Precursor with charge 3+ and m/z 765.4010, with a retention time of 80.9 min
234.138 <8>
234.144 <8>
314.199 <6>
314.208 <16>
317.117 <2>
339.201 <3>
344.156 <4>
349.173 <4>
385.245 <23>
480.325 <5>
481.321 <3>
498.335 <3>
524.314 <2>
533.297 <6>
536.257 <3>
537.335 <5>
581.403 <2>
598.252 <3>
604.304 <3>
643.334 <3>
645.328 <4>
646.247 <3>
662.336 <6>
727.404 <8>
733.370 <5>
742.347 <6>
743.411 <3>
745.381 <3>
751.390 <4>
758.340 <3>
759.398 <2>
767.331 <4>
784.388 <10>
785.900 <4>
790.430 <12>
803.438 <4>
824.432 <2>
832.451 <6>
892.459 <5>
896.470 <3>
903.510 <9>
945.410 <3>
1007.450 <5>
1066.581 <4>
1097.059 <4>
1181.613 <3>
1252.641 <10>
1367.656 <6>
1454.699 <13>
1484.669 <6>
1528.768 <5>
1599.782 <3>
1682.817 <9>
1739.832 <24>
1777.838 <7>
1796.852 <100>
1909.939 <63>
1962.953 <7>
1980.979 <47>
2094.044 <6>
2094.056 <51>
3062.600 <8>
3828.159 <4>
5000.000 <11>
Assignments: 234.144 y2; 314.208 b3; 349.173 y3; 385.245 b4; 480.325 b5-H2O; 498.335 b5; 533.297 y5; 537.335 b6-H2O; 662.336 y6; 727.404 b8; 759.398 prec-H2O+++; 784.388 y14++; 790.430 y7; 903.510 y8; 1066.581 y9; 1097.059 y21++; 1181.613 y10; 1252.641 y11; 1367.656 y12; 1454.699 y13; 1682.817 y15; 1739.832 y16; 1796.852 y17; 1909.939 y18; 1962.953 y19-H2O; 1980.979 y19; 2094.056 y20
Candidate: TVLAIGGDLSDADYIKEAIDSK, likely; alternatively TVLALGGDLSDADYIKEAIDSK, unlikely
Precursor neutral mass: 2293.181 Da

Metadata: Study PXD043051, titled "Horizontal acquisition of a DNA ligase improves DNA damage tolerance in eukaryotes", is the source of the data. organism=Adineta vaga. The sample: material: whole animal soluble protein extract. The proteins underwent trypsin digestion. Run on timsTOF Pro.